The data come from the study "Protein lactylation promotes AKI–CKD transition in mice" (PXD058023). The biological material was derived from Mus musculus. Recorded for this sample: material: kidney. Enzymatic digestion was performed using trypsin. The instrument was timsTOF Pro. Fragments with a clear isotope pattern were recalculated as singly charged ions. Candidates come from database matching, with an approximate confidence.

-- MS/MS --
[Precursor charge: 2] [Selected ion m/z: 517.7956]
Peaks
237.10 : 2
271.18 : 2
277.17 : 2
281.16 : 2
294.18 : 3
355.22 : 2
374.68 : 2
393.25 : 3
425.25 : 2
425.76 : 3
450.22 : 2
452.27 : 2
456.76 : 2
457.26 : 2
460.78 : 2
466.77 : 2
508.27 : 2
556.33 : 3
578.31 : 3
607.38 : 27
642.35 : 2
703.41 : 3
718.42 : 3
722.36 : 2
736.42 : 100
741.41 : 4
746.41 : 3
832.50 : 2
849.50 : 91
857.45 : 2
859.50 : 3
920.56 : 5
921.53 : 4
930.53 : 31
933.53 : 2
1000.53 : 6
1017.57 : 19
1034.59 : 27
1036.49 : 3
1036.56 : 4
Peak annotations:
281.16: b3-18
393.25: y3
452.27: y7-17^2
460.78: y7^2
556.33: int. IEK(+86.04)V
607.38: y4
642.35: b5
718.42: y5-18
736.42: y5
741.41: b6
849.50: y6
920.56: y7
1034.59: precursor
Leading candidate: NAIEK(+86.04)VFK
P(correct): 0.90
Formula: C48H79N11O14
Monoisotopic mass: 1033.5808 Da
Explained intensity: 70%
Backbone bonds with an ion: 6 of 7
From protein: Glutamate dehydrogenase 1, mitochondrial (Glud1, P26443)
Taxon: Mus musculus
Termini: one end was not made by the enzyme
Order not fixed by the main ion series: F7-K8